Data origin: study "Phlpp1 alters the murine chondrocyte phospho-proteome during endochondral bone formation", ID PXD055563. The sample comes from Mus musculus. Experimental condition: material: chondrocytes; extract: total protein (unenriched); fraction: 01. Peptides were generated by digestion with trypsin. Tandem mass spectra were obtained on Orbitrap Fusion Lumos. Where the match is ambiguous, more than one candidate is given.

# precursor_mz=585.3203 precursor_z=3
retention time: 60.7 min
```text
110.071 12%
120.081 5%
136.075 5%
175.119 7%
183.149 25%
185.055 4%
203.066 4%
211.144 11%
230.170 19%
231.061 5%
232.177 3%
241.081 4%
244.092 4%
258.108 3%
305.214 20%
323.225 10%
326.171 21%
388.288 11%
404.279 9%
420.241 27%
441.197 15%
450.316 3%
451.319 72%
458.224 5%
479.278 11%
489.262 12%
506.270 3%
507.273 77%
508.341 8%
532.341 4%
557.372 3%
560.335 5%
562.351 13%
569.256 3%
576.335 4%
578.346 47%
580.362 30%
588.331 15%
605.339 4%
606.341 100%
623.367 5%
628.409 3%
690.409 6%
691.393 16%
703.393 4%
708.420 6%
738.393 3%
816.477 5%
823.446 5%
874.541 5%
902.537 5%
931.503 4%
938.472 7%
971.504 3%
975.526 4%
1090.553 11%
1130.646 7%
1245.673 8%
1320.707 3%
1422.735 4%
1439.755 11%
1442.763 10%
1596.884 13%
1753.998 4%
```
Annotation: y1 +K(tmtpro) at 451.319 | y2 +E at 580.362 | y3 +Q at 708.420 | y4 +D at 823.446 | y5 +D at 938.472 | b1 +(tmtpro)-D at 420.241 | b2 +S at 507.273 | b3 +V at 606.341 | b4 +P at 703.393 | b5 +L at 816.477 | b6 +D at 931.503 | y2-H2O at 562.351 | y3-H2O at 690.409 | y3-NH3 at 691.393 | b2-H2O at 489.262 | b3-H2O at 588.331 | a2 at 479.278 | a3 at 578.346 | int. PL-CO at 183.149 | int. DD-CO at 203.066 | int. PL at 211.144 | int. DD at 231.061 | int. DQ at 244.092 | int. QE at 258.108 | int. PLD at 326.171 | int. PLDD at 441.197 | int. PLDDQ at 569.256 | cleaved tag at 305.214
Proposed peptide: (tmtpro)-DSVPLDDQEK(tmtpro)
Estimated probability: 99%
Lower-ranked matches: n/a
PTMs: a TMTpro tag on the N-terminus and a TMTpro tag on K10
Molecular formula: C63[13C]14H126N14[15N]4O27
Calculated monoisotopic mass: 1752.9391 Da
Error: -0.0 ppm
Intensity explained: 71%
Bond coverage: 9 of 9
Species: Mus musculus
Residues the ladder does not order: none
Probable second peptide in the scan: (tmtpro)-RLAQELDDGK(tmtpro) [z=3] - y2 at 508.341 | y3 at 623.367 | y4 at 738.393 | b5 at 902.537 | b7 at 1130.646 | b8 at 1245.673